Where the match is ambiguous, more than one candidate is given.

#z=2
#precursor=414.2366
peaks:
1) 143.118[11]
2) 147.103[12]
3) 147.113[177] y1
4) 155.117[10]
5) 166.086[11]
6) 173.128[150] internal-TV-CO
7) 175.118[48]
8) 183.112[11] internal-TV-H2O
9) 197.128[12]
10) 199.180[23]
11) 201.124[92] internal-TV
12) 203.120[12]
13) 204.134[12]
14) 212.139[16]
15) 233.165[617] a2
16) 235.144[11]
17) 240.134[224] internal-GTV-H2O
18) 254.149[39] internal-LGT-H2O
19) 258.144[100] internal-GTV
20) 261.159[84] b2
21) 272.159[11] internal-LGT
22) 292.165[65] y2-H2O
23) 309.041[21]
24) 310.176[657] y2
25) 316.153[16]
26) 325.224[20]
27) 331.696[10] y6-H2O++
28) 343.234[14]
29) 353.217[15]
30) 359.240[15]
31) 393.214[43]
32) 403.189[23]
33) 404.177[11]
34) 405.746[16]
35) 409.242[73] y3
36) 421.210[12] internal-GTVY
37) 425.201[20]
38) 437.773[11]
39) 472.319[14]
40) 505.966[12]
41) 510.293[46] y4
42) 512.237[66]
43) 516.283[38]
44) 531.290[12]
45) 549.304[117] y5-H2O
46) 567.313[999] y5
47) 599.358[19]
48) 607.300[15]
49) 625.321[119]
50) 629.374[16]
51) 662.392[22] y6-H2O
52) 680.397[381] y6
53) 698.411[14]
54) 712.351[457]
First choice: FLGTVYK
ID confidence: 99%
Runners-up: none in contention
PTMs: none
Formula: C41H62N8O10
Matched intensity: 77%
Cleavages seen: 6 of 6
Protein match: Propionyl-CoA carboxylase alpha chain, mitochondrial (PCCA, P05165)
Organism: Homo sapiens
Measured neutral mass: 826.459 Da
Peptide ends: one end was not made by the enzyme
Order not fixed by the main ion series: none

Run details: The sample was sourced from Homo sapiens. Sample details: strain: HCT116; material: cells; treatment: doxorubicin and biotin; dose: doxorubicin 1 µM; biotin 50 µM; time: 24 h; medium: McCoy's 5A with dialyzed FBS; extract: streptavidin enrichment of biotinylated proteins. The digestion used trypsin. Acquisition was done on Q Exactive. Multiply charged fragments may be listed at their singly charged m/z, since the data were charge-deconvoluted.